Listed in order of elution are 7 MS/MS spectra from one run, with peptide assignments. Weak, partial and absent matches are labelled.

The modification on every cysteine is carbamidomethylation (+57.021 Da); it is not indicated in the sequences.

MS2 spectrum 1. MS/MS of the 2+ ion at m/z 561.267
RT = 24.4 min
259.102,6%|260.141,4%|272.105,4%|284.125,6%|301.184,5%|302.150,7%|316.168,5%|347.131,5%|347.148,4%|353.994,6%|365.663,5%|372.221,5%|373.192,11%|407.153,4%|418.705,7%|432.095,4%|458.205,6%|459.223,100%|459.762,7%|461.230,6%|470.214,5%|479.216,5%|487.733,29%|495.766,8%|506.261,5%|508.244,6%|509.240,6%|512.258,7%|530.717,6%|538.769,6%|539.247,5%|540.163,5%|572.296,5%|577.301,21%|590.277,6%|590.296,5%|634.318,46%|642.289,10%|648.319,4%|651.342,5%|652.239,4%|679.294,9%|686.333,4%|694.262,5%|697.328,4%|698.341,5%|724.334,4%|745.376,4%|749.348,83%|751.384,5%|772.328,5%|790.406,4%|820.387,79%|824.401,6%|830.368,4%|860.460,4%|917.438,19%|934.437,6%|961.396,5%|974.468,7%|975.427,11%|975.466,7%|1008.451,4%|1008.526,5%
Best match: FGPAN[Deamidated]GAVMEK
Certainty: 0.99
Competing matches: none
Share of listed intensity explained: 62%
Backbone bonds with an ion: 8 of 10
Organism: Caulobacter vibrioides
Matched peaks:
y4: 506.26
y5: 577.30
y6: 634.32
y7: 749.35
y8: 820.39
y9: 917.44
y9²⁺: 459.22
y10: 974.47
y10²⁺: 487.73
b3: 302.15
b10: 975.43
y10-NH3²⁺: 479.22
b8-H2O: 697.33
PAN[Deamidated] internal: 284.13
y10 iso1: 975.47

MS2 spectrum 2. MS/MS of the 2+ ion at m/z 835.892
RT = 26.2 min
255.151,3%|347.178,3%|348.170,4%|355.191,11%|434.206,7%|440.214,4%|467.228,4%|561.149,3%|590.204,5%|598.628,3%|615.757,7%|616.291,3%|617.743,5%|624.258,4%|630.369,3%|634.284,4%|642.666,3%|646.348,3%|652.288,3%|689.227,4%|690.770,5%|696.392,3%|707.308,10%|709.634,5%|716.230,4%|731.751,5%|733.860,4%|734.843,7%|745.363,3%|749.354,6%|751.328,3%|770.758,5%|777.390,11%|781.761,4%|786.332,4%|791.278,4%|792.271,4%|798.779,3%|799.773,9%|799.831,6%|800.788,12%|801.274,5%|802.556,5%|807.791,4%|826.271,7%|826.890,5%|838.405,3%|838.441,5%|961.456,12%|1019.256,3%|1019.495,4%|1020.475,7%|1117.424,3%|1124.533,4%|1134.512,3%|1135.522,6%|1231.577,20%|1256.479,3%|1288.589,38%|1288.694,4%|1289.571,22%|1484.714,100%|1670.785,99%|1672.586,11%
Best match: GEPVGPN[Deamidated]GGQMVISGDR
Certainty: 0.85
Competing matches: GEPVGPNGGQ[Deamidated]MVISGDR, probability 0.10
Localization is not certain.
Share of listed intensity explained: 53%
Backbone bonds with an ion: 8 of 16
Organism: Caulobacter vibrioides
Matched peaks (best match):
y4: 434.21
y6: 646.35
y7: 777.39
y10: 1019.50
y11: 1134.51
y12: 1231.58
y12²⁺: 616.29
y13: 1288.59
y15: 1484.71
b5: 440.21
b7: 652.29
y15-H2O²⁺: 733.86
b7-H2O: 634.28
precursor-H2O²⁺: 826.89
precursor: 1670.79

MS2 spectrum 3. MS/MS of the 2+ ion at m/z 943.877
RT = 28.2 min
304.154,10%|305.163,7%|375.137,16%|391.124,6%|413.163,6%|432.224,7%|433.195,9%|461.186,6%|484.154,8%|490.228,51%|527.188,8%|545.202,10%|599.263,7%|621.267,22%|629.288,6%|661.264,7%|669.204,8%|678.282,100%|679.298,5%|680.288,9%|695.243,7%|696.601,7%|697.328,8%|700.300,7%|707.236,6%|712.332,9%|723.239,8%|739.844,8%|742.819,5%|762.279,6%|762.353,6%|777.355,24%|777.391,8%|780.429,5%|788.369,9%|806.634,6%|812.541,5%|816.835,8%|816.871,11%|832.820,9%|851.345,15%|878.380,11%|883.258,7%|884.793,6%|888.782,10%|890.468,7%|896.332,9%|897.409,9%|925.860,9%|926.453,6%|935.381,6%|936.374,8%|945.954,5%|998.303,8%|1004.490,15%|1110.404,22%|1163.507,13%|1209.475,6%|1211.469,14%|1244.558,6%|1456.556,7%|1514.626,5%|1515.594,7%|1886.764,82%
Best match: DAGMSTCCGGIVGMGEQ[Deamidated]R
Certainty: 0.80
Competing matches: another sequence or form, probability 0.20
Matched peaks:
y4: 490.23
y5: 621.27
y6: 678.28
y7: 777.36
y10: 1004.49
b4: 375.14
b7: 723.24
b8: 883.26
b11: 1110.40
b12: 1209.48
y6-NH3: 661.26
b6-H2O: 545.20
precursor-NH3²⁺: 935.38
precursor: 1886.76

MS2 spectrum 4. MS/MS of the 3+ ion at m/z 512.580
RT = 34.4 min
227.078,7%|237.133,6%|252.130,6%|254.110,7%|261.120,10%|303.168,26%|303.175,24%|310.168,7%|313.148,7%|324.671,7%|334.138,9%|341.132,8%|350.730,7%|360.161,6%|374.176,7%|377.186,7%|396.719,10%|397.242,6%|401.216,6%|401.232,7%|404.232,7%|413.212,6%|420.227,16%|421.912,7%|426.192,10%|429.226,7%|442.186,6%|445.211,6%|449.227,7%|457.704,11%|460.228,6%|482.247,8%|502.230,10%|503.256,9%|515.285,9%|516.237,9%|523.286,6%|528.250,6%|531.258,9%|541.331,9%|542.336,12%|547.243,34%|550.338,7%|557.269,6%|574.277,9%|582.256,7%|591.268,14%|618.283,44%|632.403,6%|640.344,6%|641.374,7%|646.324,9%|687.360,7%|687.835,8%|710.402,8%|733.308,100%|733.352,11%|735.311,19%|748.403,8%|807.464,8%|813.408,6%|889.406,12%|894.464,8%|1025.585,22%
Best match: IFDALSGVDAEDQR
Certainty: 0.85
Competing matches: another sequence or form, probability 0.15
Share of listed intensity explained: 32%
Backbone bonds with an ion: 5 of 13
Organism: Caulobacter vibrioides
Matched peaks:
y2: 303.18
y4: 547.24
y5: 618.28
y6: 733.31
y8: 889.41
y8²⁺: 445.21
FDA internal: 334.14

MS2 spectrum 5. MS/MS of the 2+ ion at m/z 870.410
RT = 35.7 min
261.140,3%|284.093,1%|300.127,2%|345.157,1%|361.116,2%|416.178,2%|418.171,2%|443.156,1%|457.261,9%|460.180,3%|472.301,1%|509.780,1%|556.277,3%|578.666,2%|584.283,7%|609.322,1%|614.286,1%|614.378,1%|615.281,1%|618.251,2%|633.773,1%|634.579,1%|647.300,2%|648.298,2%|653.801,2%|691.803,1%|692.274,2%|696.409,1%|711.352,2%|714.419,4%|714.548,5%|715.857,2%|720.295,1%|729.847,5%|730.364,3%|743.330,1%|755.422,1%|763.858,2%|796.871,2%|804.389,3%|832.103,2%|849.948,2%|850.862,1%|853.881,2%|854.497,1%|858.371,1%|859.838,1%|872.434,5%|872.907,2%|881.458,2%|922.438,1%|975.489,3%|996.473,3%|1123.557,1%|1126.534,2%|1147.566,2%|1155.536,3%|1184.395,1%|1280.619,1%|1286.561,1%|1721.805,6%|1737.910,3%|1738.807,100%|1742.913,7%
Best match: VNMDSAFNM[Oxidation]TRPVIE
Certainty: 0.85
Competing matches: another sequence or form, probability 0.15
Share of listed intensity explained: 14%
Backbone bonds with an ion: 9 of 14
Organism: Caulobacter vibrioides
Matched peaks:
y2: 261.14
y4: 457.26
y6: 714.42
y8: 975.49
y11: 1280.62
y13²⁺: 763.86
b3: 345.16
b4: 460.18
b6: 618.25
b14²⁺: 796.87
y6-H2O: 696.41
b4-NH3: 443.16
b11-NH3²⁺: 633.77

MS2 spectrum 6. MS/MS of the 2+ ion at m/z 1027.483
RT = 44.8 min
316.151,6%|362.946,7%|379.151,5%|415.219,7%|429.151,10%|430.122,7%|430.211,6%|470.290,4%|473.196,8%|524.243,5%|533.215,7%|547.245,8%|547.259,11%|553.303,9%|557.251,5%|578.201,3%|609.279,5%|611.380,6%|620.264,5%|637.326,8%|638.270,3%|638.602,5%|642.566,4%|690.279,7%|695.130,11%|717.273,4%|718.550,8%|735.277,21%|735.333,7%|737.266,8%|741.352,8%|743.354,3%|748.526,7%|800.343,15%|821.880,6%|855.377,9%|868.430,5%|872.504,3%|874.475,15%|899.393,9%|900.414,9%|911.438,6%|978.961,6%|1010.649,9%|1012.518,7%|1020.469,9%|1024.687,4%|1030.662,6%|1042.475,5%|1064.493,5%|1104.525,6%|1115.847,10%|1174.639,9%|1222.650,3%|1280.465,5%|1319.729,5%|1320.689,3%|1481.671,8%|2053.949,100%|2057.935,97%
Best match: DSIVCCPPLIVSHAEIDE
Certainty: 0.90
Competing matches: none
Share of listed intensity explained: 28%
Backbone bonds with an ion: 7 of 17
Organism: Caulobacter vibrioides
Matched peaks:
y7: 800.34
y8: 899.39
y11: 1222.65
b3: 316.15
b4: 415.22
b6: 735.28
b9: 1042.48
b6-H2O: 717.27
precursor: 2053.95

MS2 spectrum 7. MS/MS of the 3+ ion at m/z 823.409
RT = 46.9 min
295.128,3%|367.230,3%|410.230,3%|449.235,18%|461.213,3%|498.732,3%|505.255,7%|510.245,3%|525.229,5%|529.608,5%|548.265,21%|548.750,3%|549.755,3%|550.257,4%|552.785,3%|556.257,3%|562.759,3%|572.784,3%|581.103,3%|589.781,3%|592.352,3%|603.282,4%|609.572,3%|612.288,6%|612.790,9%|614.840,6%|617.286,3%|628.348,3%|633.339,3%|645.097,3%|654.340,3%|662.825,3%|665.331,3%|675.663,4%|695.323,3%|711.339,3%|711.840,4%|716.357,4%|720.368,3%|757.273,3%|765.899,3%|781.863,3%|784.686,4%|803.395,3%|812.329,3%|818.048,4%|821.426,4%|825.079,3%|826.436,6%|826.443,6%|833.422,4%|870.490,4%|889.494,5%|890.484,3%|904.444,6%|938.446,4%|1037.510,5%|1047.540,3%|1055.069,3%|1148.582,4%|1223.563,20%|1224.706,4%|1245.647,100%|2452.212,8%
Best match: GEIIDHCIVGEPTSANLLGDMVK
Certainty: 0.90
Competing matches: none
Share of listed intensity explained: 46%
Backbone bonds with an ion: 7 of 22
Organism: Caulobacter vibrioides
Matched peaks:
y8: 889.49
y10: 1047.54
y11: 1148.58
y12: 1245.65
y14²⁺: 716.36
y15²⁺: 765.90
b6: 665.33
b8: 938.45
b9: 1037.51
b11: 1223.56
b11²⁺: 612.29
b13²⁺: 711.34
b9-H2O²⁺: 510.25
b11-H2O²⁺: 603.28
b11²⁺ iso1: 612.79
b13²⁺ iso1: 711.84

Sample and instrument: The origin of the sample is Caulobacter vibrioides NA1000. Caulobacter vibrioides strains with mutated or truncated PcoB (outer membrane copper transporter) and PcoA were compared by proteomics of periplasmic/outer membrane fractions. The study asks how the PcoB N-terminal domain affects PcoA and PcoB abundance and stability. Recorded for this sample: strain: NA1000; medium: PYE. Proteolysis was carried out with trypsin. The spectra were recorded on timsTOF Pro.